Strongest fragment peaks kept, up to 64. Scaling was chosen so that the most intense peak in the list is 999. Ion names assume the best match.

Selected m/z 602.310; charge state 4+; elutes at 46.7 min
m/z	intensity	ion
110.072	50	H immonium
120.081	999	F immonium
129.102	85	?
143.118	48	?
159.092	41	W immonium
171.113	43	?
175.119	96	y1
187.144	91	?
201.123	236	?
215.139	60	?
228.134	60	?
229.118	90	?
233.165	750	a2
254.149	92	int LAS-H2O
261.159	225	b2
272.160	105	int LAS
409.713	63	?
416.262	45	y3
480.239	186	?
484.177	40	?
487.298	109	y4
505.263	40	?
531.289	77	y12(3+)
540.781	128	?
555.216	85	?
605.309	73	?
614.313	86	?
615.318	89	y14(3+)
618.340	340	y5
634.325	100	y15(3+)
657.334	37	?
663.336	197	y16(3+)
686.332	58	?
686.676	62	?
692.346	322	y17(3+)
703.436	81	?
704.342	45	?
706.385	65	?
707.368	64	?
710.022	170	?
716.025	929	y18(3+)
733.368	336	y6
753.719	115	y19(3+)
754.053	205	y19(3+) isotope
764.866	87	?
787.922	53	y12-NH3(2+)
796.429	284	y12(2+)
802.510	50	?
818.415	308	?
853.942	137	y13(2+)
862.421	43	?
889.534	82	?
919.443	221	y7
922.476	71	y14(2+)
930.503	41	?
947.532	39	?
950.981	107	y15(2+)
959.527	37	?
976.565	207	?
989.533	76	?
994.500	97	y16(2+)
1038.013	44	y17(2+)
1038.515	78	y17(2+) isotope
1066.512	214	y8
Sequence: FLASSGHDQRLKFWDMAQLR (very strong)
Species: Homo sapiens; Observed mass: 2405.211 Da

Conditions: organism=Homo sapiens. Proteolysis: trypsin. Which fragmentation method? HCD.